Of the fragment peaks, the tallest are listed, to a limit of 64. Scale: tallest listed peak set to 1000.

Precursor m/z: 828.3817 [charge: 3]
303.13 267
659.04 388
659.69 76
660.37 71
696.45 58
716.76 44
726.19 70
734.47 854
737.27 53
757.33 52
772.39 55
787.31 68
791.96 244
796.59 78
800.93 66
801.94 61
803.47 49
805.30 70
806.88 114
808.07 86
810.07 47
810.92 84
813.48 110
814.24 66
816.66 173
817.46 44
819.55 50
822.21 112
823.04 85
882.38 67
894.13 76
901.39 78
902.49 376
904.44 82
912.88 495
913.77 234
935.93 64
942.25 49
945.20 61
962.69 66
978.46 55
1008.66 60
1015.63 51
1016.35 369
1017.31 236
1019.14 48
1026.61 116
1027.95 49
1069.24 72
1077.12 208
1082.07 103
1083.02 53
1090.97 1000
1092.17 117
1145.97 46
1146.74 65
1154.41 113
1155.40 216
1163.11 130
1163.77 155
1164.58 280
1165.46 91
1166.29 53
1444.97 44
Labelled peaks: no assignments
Interpretation: no reliable match

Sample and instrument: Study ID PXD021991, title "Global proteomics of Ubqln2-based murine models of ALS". Species in the dataset: Homo sapiens and Mus musculus. Conditions of this sample: material: hippocampus; tmt channels: Ubqln2 knockout and wild type littermates mixed; method: TMT10-plex SPS-MS3, Orbitrap Fusion; fraction: 9. Digestion enzyme: trypsin. Which fragmentation method? CID. Expect fragment mass errors of up to 0.5 m/z.